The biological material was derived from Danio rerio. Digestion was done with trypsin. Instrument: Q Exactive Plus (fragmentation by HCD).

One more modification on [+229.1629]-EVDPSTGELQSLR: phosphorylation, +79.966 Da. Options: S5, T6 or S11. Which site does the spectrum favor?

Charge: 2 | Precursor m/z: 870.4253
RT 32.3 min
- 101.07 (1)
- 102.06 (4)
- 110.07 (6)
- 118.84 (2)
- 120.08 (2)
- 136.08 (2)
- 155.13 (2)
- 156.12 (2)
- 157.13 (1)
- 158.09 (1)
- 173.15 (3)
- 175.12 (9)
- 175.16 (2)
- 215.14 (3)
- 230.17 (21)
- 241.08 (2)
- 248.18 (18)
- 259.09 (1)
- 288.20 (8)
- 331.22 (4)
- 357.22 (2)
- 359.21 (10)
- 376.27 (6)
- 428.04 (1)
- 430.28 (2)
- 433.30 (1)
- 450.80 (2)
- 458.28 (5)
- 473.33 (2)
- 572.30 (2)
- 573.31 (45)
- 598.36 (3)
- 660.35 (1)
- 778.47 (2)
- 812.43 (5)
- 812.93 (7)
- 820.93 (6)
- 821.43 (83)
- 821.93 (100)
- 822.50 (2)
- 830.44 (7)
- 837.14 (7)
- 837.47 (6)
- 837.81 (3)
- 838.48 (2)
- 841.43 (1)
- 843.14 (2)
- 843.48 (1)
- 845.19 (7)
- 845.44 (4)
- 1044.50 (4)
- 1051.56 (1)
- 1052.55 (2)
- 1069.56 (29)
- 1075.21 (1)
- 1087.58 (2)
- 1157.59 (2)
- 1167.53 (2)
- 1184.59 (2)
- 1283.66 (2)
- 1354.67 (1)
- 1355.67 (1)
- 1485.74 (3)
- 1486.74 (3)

S11 fits b8 at 1044.50 and b9 at 1157.59; the alternative, T6, fails to. It is S11, and not S5, that fits b8 at 1044.50 and b9 at 1157.59. The site is S11, that is, [+229.1629]-EVDPSTGELQS[+79.9663]LR.

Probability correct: 99%
Fragment ions:
101.07 Imm-Q
102.06 Imm-E
158.09 y1-17
175.12 y1
230.17 cleaved tag
288.20 y2
331.22 a1
357.22 y3-98
359.21 b1
430.28 a2
458.28 b2
573.31 b3
598.36 y5-98
821.43 parent-98(2+)
821.93 parent-98(2+)+i
1044.50 b8
1069.56 y10-98
1157.59 b9
1167.53 y10
1184.59 y11-98
1283.66 y12-98
1354.67 b11-98
1355.67 b11-98+i